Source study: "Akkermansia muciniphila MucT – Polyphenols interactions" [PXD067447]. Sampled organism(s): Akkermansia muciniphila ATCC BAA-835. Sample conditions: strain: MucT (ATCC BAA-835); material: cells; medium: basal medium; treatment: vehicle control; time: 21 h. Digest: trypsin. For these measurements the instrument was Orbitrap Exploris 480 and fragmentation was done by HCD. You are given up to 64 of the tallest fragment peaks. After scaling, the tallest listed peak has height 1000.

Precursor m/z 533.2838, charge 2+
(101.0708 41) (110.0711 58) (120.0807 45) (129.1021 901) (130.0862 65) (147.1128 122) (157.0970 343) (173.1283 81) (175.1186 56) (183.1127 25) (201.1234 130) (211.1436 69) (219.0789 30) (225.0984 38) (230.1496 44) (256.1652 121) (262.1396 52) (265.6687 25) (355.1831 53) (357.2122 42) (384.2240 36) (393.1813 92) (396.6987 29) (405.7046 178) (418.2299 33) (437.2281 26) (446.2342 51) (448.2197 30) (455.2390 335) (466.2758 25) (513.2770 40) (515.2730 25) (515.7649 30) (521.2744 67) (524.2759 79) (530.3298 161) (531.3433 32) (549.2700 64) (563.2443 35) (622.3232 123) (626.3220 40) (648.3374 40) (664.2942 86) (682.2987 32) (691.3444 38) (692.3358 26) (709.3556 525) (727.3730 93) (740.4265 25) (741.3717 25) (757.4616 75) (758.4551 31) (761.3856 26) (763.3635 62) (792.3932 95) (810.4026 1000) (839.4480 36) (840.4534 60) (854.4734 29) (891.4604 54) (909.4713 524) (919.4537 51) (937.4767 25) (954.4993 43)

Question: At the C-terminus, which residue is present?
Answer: Lysine, symbol K.

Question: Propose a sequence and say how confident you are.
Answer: GVVTSTKMDK
Match probability: 99%

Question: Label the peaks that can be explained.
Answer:
mz,ion
147.1128,y1 +K
262.1396,y2 +D
393.1813,y3 +M
521.2744,y4 +K
622.3232,y5 +T
709.3556,y6 +S
355.1831,y6^2
810.4026,y7 +T
405.7046,y7^2
909.4713,y8 +V
455.2390,y8^2
157.0970,b2 +GV
256.1652,b3 +V
357.2122,b4 +T
919.4537,b9
130.0862,y1-NH3
691.3444,y6-H2O
792.3932,y7-H2O
396.6987,y7-H2O^2
891.4604,y8-H2O
446.2342,y8-H2O^2
129.1021,a2
524.2759,precursor-H2O^2
173.1283,internal-VT-CO
183.1127,internal-VT-H2O
201.1234,internal-VT
230.1496,internal-TK
418.2299,internal-TSTK
448.2197,internal-STKM

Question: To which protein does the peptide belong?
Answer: Small ribosomal subunit protein uS17 (rpsQ, B2UMT0), residues 19 to 28.

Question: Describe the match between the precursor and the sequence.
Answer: Referenced to the computed m/z of 533.2841, the error is -0.5 ppm.